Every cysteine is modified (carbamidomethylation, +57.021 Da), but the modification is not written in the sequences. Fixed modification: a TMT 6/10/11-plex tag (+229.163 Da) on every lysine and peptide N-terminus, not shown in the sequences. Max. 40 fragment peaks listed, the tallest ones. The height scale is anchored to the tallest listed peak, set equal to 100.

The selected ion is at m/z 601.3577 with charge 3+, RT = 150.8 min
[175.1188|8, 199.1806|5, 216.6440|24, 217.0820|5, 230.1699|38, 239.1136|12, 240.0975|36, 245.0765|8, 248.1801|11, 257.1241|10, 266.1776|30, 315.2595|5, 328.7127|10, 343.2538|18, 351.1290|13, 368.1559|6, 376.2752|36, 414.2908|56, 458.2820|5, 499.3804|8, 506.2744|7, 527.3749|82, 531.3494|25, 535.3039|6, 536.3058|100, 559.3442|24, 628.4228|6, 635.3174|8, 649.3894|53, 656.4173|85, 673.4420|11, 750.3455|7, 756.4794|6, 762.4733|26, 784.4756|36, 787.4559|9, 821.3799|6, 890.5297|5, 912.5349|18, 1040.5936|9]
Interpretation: LALEQQQLICK (99%)
Modified residues: only the fixed ones
Monoisotopic mass: 1801.0537 Da
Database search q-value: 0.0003
Protein's organism: Homo sapiens
Observed mass: 1801.051 Da
Stretches of unproven order: none
What each peak is: 230.1699: intact tag | 257.1241: int. QQ | 315.2595: a1 | 343.2538: b1 | 376.2752: y1 | 414.2908: b2 | 499.3804: a3 | 527.3749: b3 | 536.3058: y2 | 628.4228: a4 | 649.3894: y3 | 656.4173: b4 | 756.4794: a5 | 762.4733: y4 | 784.4756: b5 | 890.5297: y5 | 912.5349: b6 | 1040.5936: b7

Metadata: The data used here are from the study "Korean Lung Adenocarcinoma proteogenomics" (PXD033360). This sample is of Homo sapiens origin. Recorded for this sample: material: lung tissue; clinical group: never-smoker lung adenocarcinoma without EGFR or ALK alteration; extract: tryptic peptides, high-pH reversed-phase fraction, global proteome; fraction: 12. Digestion: trypsin. Fragmentation: HCD; instrument: Q Exactive.